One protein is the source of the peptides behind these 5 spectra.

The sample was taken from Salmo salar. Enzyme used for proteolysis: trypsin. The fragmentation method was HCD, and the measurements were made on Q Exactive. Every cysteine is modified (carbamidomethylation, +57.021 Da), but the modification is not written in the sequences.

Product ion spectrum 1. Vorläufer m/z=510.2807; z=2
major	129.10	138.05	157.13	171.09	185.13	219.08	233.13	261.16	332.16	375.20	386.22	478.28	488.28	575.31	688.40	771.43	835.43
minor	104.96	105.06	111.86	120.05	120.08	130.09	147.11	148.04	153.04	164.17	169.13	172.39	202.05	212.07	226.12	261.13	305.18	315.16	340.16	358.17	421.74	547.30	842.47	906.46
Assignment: LAM[+15.9949]LSINNK
Assignment confidence: 99%
Not ruled out: nothing close
Annotated peaks:
157.13 a2
575.31 y5
129.10 y1-H2O
688.40 y6
185.13 b2
375.20 y3
233.13 int(M[+15.9949]L-CO)
835.43 y7
332.16 b3
771.43 y7-CH4SO
219.08 int(AM[+15.9949])
261.16 y2
488.28 y4
478.28 precursor-CH4SO^2+
261.13 int(M[+15.9949]L)
147.11 y1
130.09 y1-NH3
358.17 y3-NH3

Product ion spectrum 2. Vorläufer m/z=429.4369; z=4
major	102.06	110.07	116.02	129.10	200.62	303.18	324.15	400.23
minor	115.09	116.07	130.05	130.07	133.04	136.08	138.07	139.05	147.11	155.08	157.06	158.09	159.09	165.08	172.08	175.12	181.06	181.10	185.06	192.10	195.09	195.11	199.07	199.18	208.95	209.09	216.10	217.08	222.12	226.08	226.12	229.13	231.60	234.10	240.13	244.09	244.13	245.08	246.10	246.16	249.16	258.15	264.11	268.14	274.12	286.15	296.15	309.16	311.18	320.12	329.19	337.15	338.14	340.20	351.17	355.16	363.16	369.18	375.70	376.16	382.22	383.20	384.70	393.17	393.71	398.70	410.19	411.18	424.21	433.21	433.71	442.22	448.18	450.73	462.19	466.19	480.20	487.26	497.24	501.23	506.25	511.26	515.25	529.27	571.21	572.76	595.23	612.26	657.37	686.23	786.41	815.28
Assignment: HWSCDENEKEPGAR
Assignment confidence: 99%
Not ruled out: nothing close
Annotated peaks:
400.23 y4
324.15 b2
102.06 Imm-E
303.18 y3
200.62 y4^2+
110.07 Imm-H
175.12 y1
296.15 a2
240.13 int(EK-H2O)
529.27 y5
511.26 y5-H2O
686.23 b5
411.18 b3
450.73 y8^2+
133.04 Imm-C(cam)
506.25 y9-H2O^2+
159.09 Imm-W
657.37 y6
383.20 y4-NH3
158.09 y1-NH3
245.08 int(DE)
384.70 y7-H2O^2+
226.08 int(EN-H2O)
329.19 y6^2+
246.16 y2
571.21 b4
244.09 int(EN)
393.17 b3-H2O
216.10 int(EN-CO)
217.08 int(DE-CO)
442.22 y8-NH3^2+
286.15 y3-NH3
226.12 int(PGA)
155.08 int(PG)
501.23 int(ENEK)
274.12 int(WS)
355.16 int(EPGA)
258.15 int(EK)
382.22 y4-H2O
515.25 y9^2+
229.13 y2-NH3
572.76 y10^2+
393.71 y7^2+
815.28 b6
786.41 y7

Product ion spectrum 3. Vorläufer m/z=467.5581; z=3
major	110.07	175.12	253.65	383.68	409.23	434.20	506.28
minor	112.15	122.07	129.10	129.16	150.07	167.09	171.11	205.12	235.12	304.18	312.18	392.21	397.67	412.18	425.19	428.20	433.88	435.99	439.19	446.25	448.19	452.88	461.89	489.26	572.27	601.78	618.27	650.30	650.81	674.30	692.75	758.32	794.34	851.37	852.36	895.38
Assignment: TPGRECGHPPHR
Assignment confidence: 99%
Not ruled out: nothing close
Annotated peaks:
506.28 y4
253.65 y4^2+
110.07 Imm-H
409.23 y3
175.12 y1
895.38 b8
448.19 b8^2+
433.88 y11^3+
758.32 b7
601.78 y10^2+
650.30 y11^2+
235.12 int(HP)
439.19 b8-H2O^2+
205.12 y3^2+
461.89 precursor-NH3^3+
489.26 y4-NH3
171.11 a2
312.18 y2
392.21 y3-NH3

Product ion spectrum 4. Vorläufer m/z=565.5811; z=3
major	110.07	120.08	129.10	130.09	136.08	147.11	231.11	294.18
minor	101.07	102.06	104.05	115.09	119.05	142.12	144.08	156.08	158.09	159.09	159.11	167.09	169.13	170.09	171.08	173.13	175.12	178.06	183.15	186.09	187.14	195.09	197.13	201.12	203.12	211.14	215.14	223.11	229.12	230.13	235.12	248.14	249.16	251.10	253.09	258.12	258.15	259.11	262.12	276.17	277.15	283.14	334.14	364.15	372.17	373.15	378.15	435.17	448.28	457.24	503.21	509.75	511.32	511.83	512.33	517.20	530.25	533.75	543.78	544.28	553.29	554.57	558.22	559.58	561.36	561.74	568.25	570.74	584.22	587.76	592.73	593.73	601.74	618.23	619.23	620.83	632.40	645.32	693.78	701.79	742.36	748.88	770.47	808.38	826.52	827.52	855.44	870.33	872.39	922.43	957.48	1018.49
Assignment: QFNMDHNYTSYFK
Assignment confidence: 99%
Not ruled out: nothing close
Annotated peaks:
120.08 Imm-F
136.08 Imm-Y
147.11 y1
129.10 y1-H2O
110.07 Imm-H
130.09 y1-NH3
294.18 y2
544.28 y4
373.15 b3-NH3
435.17 b7-H2O^2+
922.43 y7
645.32 y5
559.58 precursor-H2O^3+
618.23 b5-H2O
378.15 b6-H2O^2+
101.07 a1
259.11 b2-NH3
530.25 y8^2+
248.14 a2
277.15 y2-NH3
808.38 y6
253.09 int(DH)
258.12 b2-H2O
276.17 y2-H2O
457.24 y3
104.05 Imm-M
223.11 int(SY-CO)
587.76 y9^2+
701.79 y11-NH3^2+
503.21 b4-H2O
262.12 int(FN)
372.17 b3-H2O
870.33 b7-NH3
251.10 int(SY)
619.23 b5-NH3
517.20 b8-NH3^2+

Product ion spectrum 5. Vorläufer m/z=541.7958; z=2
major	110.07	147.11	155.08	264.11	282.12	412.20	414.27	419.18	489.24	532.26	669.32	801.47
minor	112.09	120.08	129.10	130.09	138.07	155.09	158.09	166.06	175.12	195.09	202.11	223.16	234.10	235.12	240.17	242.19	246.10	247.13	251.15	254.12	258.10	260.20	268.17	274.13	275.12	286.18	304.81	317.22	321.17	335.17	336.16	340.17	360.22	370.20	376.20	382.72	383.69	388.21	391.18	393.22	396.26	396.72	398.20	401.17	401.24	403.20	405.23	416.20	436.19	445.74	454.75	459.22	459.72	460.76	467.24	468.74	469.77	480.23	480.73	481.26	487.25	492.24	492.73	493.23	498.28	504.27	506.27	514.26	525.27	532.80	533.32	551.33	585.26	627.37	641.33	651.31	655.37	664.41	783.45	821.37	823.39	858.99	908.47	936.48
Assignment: SGHHIHPGIK
Assignment confidence: 99%
Not ruled out: nothing close
Annotated peaks:
414.27 y4
110.07 Imm-H
282.12 b3
264.11 b3-H2O
155.08 int(PG)
801.47 y7
419.18 b4
669.32 b6
412.20 b8^2+
532.26 b5
147.11 y1
129.10 y1-H2O
469.77 y8^2+
664.41 y6
268.17 int(PGI)
130.09 y1-NH3
391.18 a4
551.33 y5
317.22 y3
641.33 a6
401.24 y7^2+
260.20 y2
388.21 int(HHI)
251.15 int(HI)
275.12 int(HH)
235.12 int(HP)
532.80 precursor-H2O^2+
223.16 int(HI-CO)
396.26 y4-H2O
468.74 b9^2+
651.31 b6-H2O
405.23 int(IHPG)
335.17 b6^2+
823.39 b8
247.13 int(HH-CO)
403.20 b8-H2O^2+
242.19 y2-H2O
254.12 a3
514.26 b5-H2O
401.17 b4-H2O
195.09 int(GH)
936.48 b9
525.27 int(HHIH)
498.28 y9^2+
383.69 b7^2+

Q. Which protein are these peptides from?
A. Alpha-2-HS-glycoprotein 1 (ahsg1, A0A1S3KKE9).

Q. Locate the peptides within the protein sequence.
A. HWSCDENEKEPGAR (33-46), LAMLSINNK (47-55), QFNMDHNYTSYFK (173-185), TPGRECGHPPHR (266-277), SGHHIHPGIK (278-287).

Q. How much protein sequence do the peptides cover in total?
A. Covered residues: 58/397 (15%).